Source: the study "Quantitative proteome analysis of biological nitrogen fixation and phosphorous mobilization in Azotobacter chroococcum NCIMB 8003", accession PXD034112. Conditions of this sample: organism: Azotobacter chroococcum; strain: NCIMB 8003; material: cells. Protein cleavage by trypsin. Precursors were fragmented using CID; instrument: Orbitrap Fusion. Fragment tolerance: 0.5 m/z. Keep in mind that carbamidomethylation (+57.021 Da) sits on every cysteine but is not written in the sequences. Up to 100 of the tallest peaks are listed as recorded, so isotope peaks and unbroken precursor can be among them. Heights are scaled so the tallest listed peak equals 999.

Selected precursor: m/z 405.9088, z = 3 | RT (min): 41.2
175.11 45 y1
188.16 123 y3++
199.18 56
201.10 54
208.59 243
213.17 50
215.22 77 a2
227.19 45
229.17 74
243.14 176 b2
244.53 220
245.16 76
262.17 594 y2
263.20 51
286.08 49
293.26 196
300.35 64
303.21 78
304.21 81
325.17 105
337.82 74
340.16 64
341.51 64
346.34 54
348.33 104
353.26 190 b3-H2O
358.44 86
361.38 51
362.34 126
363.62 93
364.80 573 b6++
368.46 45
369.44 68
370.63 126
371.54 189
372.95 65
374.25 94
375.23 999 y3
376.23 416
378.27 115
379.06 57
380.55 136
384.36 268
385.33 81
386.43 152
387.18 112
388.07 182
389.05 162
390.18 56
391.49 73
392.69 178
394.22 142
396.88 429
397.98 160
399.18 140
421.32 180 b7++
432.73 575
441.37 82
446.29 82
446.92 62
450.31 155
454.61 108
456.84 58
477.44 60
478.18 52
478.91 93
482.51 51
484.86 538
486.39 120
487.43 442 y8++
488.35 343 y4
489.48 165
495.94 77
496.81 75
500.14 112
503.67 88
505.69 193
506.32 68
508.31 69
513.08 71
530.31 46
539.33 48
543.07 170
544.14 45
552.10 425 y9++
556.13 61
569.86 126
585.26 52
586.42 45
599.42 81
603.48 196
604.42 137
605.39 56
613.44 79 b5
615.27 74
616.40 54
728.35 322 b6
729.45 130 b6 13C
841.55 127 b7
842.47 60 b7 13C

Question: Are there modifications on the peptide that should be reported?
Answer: No, nothing to report.

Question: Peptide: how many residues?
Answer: Its length is 10 residues.

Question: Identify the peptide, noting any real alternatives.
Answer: LEKEIDIISR
Chance of being right: 0.99

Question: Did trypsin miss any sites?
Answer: Missed cleavage count: 1; located after K3.

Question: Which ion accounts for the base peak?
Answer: The annotation at m/z 375.23 is y3, which stands for the last 3 residues (ISR), charge 1+.

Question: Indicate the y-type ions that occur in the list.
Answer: y1, y2, y3, y4, y8 and y9.

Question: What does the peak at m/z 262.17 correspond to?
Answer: m/z 262.17 is labelled y2, which refers to the last 2 residues (SR), charge 1+.